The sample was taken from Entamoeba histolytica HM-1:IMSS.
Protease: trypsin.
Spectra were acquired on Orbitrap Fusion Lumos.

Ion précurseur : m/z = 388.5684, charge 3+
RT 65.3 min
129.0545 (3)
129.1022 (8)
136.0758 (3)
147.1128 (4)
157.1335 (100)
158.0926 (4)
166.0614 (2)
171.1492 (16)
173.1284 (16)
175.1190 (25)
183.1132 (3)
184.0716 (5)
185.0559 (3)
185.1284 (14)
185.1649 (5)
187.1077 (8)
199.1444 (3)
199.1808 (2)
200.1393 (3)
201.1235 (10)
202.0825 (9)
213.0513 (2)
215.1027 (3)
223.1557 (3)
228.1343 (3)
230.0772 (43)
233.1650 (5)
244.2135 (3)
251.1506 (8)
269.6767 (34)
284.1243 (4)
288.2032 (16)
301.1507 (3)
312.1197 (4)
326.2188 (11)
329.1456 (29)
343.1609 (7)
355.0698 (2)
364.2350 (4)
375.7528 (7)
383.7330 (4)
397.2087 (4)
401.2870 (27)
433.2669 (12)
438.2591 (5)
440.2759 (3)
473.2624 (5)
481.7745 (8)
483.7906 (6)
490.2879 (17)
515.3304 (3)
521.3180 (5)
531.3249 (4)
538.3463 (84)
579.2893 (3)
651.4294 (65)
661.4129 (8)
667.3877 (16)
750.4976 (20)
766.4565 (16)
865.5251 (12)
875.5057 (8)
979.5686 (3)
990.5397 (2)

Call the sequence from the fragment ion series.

The 3+ precursor ion, m/z 388.5684, has neutral mass 1162.683 Da.

We read the y series from the C-terminus, starting from water plus a proton (19.018):
y1 175.1190: +156.1012 = R
y2 288.2032: +113.0842 = L/I
y3 401.2870: +113.0838 = L/I
y4 538.3463: +137.0593 = H
y5 651.4294: +113.0831 = L/I
y6 750.4976: +99.0682 = V
y7 865.5251: +115.0275 = D
y8 979.5686: +114.0435 = N
Step from the final y ion to the whole peptide (MH+): 184.12 = a gap that could be A + L/I

From these steps alone: {184.12}NDVLHLLR. Each L may be isoleucine.

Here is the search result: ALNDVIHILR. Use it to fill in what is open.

Gap 184.12 -> AL (184.121)
Whole peptide: calculated 1162.682 Da, measured 1162.683.

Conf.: 0.99
Matched peaks: 157.13: a2, 538.35: y4, 651.43: y5, 230.08: internal-ND, 269.68: y4++, 329.15: internal-NDV, 401.29: y3, 175.12: y1, 750.50: y6, 490.29: y8++, 288.20: y2, 185.13: b2, 433.27: y7++, 865.53: y7, 326.22: y5++, 202.08: internal-ND-CO, 481.77: y8-NH3++, 251.15: internal-IH, 187.11: internal-DV-CO, 375.75: y6++, 343.16: internal-LND, 521.32: y4-NH3, 364.24: internal-IHI, 158.09: y1-NH3, 215.10: internal-DV, 223.16: internal-IH-CO, 979.57: y8, 200.14: internal-LN-CO, 228.13: internal-LN